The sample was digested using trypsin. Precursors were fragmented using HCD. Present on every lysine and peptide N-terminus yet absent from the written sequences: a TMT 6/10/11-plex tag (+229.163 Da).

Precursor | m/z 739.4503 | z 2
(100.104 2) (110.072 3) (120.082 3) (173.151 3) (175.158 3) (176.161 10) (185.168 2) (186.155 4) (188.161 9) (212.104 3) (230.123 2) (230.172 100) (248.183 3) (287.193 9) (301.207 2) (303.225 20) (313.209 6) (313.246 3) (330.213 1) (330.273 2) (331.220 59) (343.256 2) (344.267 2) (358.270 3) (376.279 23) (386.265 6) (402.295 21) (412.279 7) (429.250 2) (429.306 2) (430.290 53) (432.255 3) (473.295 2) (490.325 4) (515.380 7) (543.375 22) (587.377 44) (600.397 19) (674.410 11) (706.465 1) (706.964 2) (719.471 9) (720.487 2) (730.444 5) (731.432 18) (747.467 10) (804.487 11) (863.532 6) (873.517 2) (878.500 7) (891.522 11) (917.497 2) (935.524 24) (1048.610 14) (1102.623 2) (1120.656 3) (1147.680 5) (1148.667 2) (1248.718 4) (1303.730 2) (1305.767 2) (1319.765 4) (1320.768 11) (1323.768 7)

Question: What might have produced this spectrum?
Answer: TVIGFGSPNK (prob. 0.99)

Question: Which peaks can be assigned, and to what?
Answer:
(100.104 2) [none] (110.072 3) [none] (120.082 3) [immonium F] (173.151 3) [none] (175.158 3) [none] (176.161 10) [none] (185.168 2) [none] (186.155 4) [none] (188.161 9) [none] (212.104 3) [int(PN)] (230.123 2) [none] (230.172 100) [cleaved tag] (248.183 3) [none] (287.193 9) [none] (301.207 2) [none] (303.225 20) [a1+] (313.209 6) [none] (313.246 3) [none] (330.213 1) [none] (330.273 2) [none] (331.220 59) [b1+] (343.256 2) [none] (344.267 2) [none] (358.270 3) [y1-H2O+] (376.279 23) [y1+] (386.265 6) [none] (402.295 21) [a2+] (412.279 7) [b2-H2O+] (429.250 2) [none] (429.306 2) [none] (430.290 53) [b2+] (432.255 3) [none] (473.295 2) [y2-NH3+] (490.325 4) [y2+] (515.380 7) [a3+] (543.375 22) [b3+] (587.377 44) [y3+] (600.397 19) [b4+] (674.410 11) [y4+] (706.465 1) [none] (706.964 2) [none] (719.471 9) [a5+] (720.487 2) [none] (730.444 5) [p-H2O++] (731.432 18) [y5+] (747.467 10) [b5+] (804.487 11) [b6+] (863.532 6) [a7+] (873.517 2) [b7-H2O+] (878.500 7) [y6+] (891.522 11) [b7+] (917.497 2) [none] (935.524 24) [y7+] (1048.610 14) [y8+] (1102.623 2) [b9+] (1120.656 3) [none] (1147.680 5) [y9+] (1148.667 2) [none] (1248.718 4) [none] (1303.730 2) [none] (1305.767 2) [none] (1319.765 4) [none] (1320.768 11) [none] (1323.768 7) [none]

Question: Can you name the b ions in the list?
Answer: b1, b2, b3, b4, b5, b6, b7 and b9.